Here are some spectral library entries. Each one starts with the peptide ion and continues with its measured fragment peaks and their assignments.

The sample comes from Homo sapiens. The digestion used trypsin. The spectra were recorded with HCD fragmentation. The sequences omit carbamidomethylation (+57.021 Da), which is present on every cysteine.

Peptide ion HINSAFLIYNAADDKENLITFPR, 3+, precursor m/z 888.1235
110.071	495	immonium H
136.075	164	immonium Y
178.133	105	?
223.155	999	a2
251.149	776	b2
272.171	172	y2
278.113	93	int(YN)
347.181	190	b3-H2O
419.236	141	y3
448.753	88	b8 2+
520.286	284	y4
533.269	103	?
559.321	127	y9 2+
616.832	128	y10 2+
622.824	111	b11 2+
633.370	201	y5
670.328	264	b6
783.411	376	b7
802.404	99	y14 2+
860.493	235	y7
882.448	196	prec-NH3 3+
883.937	188	y15 2+
896.494	415	b8
940.477	117	y16 2+
989.536	333	y8
1059.563	95	b9
1070.557	145	y18 2+
1117.640	134	y9
1149.589	105	y20 2+
1198.104	124	y21-NH3 2+
1198.590	93	?
1206.614	752	y21 2+
1232.651	138	y10
1263.157	197	y22 2+
1347.683	253	y11
1418.728	214	y12
1489.764	134	y13
1603.812	136	y14
1604.788	96	?
1766.858	204	y15
Match confidence: 0.99

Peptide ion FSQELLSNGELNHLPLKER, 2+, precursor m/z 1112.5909
101.072	86	immonium Q
120.081	104	immonium F
175.119	253	y1
221.775	116	?
230.114	338	?
304.162	85	y2
333.156	83	?
432.257	87	y3
485.237	74	?
486.240	77	?
492.209	203	b4
542.258	127	?
543.261	130	?
605.294	158	b5
642.394	999	y5
656.345	79	?
753.905	76	y13 2+
755.478	173	y6
810.448	94	y14 2+
860.896	109	?
867.492	91	?
892.539	148	y7
1006.579	124	y8
1093.615	105	?
1094.608	112	?
1095.079	76	?
1095.573	116	?
1103.587	173	prec-H2O 2+
1104.082	599	prec-NH3 2+
1119.665	138	y9
1270.654	110	?
1305.730	137	y11
1400.680	81	?
1419.769	152	y12
1469.710	94	b13
1470.698	95	?
1506.805	368	y13
1582.789	218	b14
1619.894	147	y14
1718.910	140	?
Match confidence: 0.99

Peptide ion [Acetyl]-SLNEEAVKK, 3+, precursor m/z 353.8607
102.054	999	a1
120.080	491	?
128.107	165	?
129.102	774	y1-H2O
130.086	192	y1-NH3
147.112	461	y1
169.133	150	?
175.119	168	?
197.128	648	?
200.139	163	int(LN-CO)
215.138	863	a2
216.098	251	int(NE-CO)
223.159	101	y4 2+
225.123	121	b2-H2O
228.135	142	int(LN)
228.171	170	int(VK)
243.134	190	b2
244.092	268	int(NE)
275.206	402	y2
276.135	80	?
278.677	124	y5-H2O 2+
330.847	133	?
343.198	240	y6-H2O 2+
357.178	224	b3
374.275	126	y3
394.196	84	?
400.709	115	y7-NH3 2+
409.225	228	y7 2+
416.228	124	?
437.251	94	?
445.309	343	y4
485.181	118	?
536.324	139	?
574.357	304	y5
609.295	117	?
622.316	82	?
703.406	175	y6
713.388	160	?
817.447	140	y7
878.571	97	?
Match confidence: 0.99